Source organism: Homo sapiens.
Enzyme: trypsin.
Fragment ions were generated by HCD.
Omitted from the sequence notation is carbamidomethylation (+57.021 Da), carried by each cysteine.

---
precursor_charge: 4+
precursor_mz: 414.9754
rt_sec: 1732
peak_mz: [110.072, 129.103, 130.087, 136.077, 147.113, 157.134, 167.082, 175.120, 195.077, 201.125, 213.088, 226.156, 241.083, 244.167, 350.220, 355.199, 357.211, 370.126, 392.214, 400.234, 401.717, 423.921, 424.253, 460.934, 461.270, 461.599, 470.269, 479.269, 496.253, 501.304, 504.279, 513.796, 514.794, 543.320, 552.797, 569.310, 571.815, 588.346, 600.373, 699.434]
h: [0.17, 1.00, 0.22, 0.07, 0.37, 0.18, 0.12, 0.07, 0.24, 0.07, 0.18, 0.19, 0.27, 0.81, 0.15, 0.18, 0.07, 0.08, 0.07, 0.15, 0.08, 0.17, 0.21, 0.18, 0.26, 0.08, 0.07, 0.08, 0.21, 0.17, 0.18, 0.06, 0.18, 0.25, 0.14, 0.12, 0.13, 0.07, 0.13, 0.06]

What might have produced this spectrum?
EEEAIKEEVVKEPK
Confidence: almost certain
Lower-ranked matches: -

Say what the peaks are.
129.10 [y1-H2O], 130.09 [y1-NH3], 147.11 [y1], 226.16 [y2-H2O], 241.08 [b2-H2O], 244.17 [y2], 350.22 [y6²⁺], 355.20 [y3-H2O], 357.21 [internal VKE], 370.13 [b3-H2O], 400.23 [y10³⁺], 423.92 [y11³⁺], 424.25 [y11³⁺+i], 470.27 [y8-H2O²⁺], 479.27 [y8²⁺], 501.30 [y4], 543.32 [y9²⁺], 600.37 [y5], 699.43 [y6]

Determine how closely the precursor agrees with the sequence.
The calculated m/z is 414.9727, so the error is +6.5 ppm.

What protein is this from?
Cell cycle and apoptosis regulator protein 2 (CCAR2, Q8N163), residues 586 to 599.